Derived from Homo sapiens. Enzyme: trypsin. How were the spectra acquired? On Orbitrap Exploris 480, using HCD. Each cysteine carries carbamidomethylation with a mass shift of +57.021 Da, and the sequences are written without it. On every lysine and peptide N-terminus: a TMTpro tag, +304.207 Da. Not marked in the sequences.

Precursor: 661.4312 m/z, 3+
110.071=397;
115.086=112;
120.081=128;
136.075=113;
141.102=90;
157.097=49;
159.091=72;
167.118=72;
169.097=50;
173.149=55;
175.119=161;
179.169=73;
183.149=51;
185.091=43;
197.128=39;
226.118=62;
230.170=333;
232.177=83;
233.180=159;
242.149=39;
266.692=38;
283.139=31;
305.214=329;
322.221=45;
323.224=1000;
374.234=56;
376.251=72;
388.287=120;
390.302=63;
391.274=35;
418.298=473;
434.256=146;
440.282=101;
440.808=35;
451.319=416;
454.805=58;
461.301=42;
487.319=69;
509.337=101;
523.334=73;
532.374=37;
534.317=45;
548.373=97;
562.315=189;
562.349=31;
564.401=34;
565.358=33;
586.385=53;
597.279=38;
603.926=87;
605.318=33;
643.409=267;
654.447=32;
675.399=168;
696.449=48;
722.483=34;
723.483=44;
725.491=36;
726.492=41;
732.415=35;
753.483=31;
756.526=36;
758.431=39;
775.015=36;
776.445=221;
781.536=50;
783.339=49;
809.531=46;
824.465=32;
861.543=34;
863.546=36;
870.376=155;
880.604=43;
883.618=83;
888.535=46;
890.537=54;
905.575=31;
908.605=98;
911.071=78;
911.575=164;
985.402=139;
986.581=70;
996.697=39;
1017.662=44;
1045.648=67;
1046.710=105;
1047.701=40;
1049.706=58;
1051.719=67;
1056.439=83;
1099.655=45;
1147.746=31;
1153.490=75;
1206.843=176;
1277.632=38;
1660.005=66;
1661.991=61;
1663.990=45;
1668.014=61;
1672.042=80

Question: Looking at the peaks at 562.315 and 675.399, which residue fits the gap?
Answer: The separation is 113.084, consistent with leucine or isoleucine (L/I) at residue mass 113.084.

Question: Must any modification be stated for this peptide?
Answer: None.

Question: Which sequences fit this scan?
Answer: EQLTPLIKK (prob. 99%)

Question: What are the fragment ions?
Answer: 451.319 y_1; 305.214 intact tag; 776.445 b_4; 562.315 b_2; 1206.843 y_5; 675.399 b_3; 434.256 b_1; 603.926 y_5²⁺; 883.618 y_2; 986.581 b_6; 1099.655 b_7; 534.317 a_2; 996.697 y_3; 758.431 b_4-H2O; 775.015 y_8²⁺; 654.447 y_6²⁺
Probably co-isolated: LPQVSPADSGEYVCR [z=3] - 175.119 y_1; 597.279 y_4; 643.409 b_3; 783.339 y_6; 870.376 y_7; 985.402 y_8; 1056.439 y_9; 1153.490 y_10